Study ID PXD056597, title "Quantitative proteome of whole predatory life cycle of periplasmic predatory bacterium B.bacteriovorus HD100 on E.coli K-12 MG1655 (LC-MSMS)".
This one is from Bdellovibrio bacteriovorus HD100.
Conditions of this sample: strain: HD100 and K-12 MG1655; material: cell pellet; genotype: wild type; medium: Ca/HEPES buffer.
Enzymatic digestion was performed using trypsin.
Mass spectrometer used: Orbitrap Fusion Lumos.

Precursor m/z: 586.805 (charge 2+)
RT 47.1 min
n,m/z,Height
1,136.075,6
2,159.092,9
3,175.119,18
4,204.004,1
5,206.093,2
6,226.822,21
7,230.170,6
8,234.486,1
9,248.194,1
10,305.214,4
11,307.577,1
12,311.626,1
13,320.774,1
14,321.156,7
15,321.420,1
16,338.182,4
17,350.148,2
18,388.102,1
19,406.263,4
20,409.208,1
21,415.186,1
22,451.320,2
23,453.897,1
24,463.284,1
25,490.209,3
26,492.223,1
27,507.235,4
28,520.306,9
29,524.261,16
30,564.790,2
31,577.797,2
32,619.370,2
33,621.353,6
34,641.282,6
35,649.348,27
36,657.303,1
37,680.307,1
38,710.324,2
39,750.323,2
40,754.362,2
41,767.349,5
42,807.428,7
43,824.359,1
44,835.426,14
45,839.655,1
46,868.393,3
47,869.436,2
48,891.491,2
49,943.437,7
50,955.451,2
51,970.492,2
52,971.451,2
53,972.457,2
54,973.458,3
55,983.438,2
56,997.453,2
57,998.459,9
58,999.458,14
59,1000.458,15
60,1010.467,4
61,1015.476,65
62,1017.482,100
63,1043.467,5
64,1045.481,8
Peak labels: 175.12 [y1], 338.18 [y2], 524.26 [y3], 710.32 [y5], 767.35 [y6], 406.26 [b1], 463.28 [b2], 520.31 [b3], 649.35 [b4], 835.43 [b5], 321.16 [y2-NH3], 507.24 [y3-NH3], 750.32 [y6-NH3], 621.35 [a4], 807.43 [a5], 577.80 [prec-H2O²⁺], 136.08 [imm Y], 159.09 [imm W], 305.21 [cleaved tag]
Leading candidate: [+304.2071]-TGGEWYR
Match confidence: firm
Modifications: a TMTpro tag on the N-terminus; Molecular formula: C47[13C]7H78N12[15N]2O15; Monoisotopic mass: 1171.5947 Da; Explained intensity: 32%; Backbone bonds with an ion: 6 of 6; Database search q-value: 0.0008; Protein match: Bdellovibrio beta-sandwich domain-containing protein (Bd1046, Q6MP22); Position in protein: 63-69; Protein's organism: Bdellovibrio bacteriovorus; Precursor neutral mass: 1171.595 Da